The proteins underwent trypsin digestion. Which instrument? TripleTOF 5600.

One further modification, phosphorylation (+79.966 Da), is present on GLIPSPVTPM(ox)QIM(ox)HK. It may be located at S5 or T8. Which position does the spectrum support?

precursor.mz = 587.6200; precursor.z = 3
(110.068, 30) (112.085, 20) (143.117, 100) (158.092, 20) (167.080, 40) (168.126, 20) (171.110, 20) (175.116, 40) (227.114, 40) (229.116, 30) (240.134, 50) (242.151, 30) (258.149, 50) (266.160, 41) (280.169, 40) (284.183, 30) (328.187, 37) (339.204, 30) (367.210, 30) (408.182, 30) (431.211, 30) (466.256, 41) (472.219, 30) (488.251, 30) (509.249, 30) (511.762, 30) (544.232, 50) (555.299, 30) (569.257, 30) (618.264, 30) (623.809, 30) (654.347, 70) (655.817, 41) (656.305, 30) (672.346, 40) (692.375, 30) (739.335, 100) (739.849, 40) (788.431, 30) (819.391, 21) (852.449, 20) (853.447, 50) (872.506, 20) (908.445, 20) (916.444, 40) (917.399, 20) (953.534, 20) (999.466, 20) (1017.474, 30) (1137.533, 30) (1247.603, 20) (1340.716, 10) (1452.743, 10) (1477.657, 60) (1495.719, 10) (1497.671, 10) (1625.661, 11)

The site is S5, and the peptide is written GLIPS(ph)PVTPM(ox)QIM(ox)HK. The evidence from y8^2 at 509.249 and y8 at 1017.474 fits S5 and not T8.

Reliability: 98%
Ion assignments:
a2	143.117
b2	171.110
y2-H2O	266.160
y3-CH4SO	367.210
y3	431.211
y8^2	509.249
y5	672.346
y12^2	739.335
y6	819.391
y7	916.444
y8-H2O	999.466
y8	1017.474
b13	1477.657